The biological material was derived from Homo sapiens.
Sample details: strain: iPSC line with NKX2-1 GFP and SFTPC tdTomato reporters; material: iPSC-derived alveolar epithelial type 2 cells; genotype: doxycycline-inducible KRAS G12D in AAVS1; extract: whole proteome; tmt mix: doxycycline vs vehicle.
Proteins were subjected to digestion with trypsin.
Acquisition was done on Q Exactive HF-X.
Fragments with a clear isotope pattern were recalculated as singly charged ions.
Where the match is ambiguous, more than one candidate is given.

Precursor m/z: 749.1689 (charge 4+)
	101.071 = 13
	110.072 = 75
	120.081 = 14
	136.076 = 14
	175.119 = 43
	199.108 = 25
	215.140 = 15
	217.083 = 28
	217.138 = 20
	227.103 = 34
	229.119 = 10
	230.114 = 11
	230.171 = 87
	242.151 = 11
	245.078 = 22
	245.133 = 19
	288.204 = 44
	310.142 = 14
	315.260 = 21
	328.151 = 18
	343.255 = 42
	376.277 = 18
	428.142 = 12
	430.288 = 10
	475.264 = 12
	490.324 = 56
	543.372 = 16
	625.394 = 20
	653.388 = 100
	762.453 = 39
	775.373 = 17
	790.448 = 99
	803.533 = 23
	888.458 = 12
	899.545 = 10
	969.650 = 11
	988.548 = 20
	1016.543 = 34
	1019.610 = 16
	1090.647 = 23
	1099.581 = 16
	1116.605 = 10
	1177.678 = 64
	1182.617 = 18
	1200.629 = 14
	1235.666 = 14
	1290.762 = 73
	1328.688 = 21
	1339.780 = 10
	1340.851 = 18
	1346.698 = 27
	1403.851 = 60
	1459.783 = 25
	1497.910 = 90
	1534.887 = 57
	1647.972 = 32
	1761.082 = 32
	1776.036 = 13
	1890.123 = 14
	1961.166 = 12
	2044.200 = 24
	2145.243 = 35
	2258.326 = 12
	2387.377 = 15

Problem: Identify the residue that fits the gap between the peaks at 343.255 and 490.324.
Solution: Between the peaks lies a gap of 147.069, matching phenylalanine (F), for which the residue mass is 147.068.

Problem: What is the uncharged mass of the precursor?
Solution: It is 2992.646 Da, since (m/z − 1.00728) × 4 gives that value.

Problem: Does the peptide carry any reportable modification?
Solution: Yes, as follows: a TMT 6/10/11-plex tag on the N-terminus and a TMT 6/10/11-plex tag on K21.

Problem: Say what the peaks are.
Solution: 653.388 (b3); 790.448 (b4); 230.171 (cleaved tag); 110.072 (Imm-H); 1290.762 (y10); 1177.678 (y9); 1403.851 (y11); 1534.887 (y12); 490.324 (b2); 175.119 (y1); 343.255 (b1); 762.453 (a4); 1016.543 (b6); 227.103 (internal PE); 1647.972 (y13); 217.083 (internal SE); 1346.698 (b9); 199.108 (internal PE-CO); 1459.783 (b10); 1090.647 (y8); 803.533 (y5); 315.260 (a1); 1328.688 (b9-H2O); 988.548 (a6); 217.138 (internal LM-CO); 625.394 (a3); 245.133 (internal LM); 328.151 (internal PET); 1099.581 (b7-H2O); 1019.610 (y7); 120.081 (Imm-F); 310.142 (internal PET-H2O); 136.076 (Imm-Y); 1200.629 (b8-H2O); 1776.036 (y14); 101.071 (Imm-Q); 242.151 (internal QL); 230.114 (internal TQ)

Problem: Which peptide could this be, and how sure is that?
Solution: [TMT6plex]-IFYHPETTQLMILSASEATVK[TMT6plex]R - confident, 99%

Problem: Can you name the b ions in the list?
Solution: b1, b2, b3, b4, b6, b9 and b10.

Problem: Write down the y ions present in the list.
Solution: y1, y5, y7, y8, y9, y10, y11, y12, y13 and y14.

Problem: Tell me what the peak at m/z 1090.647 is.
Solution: Peak at m/z 1090.647, assigned y8: the last 8 residues (ASEATVKR), charge 1+.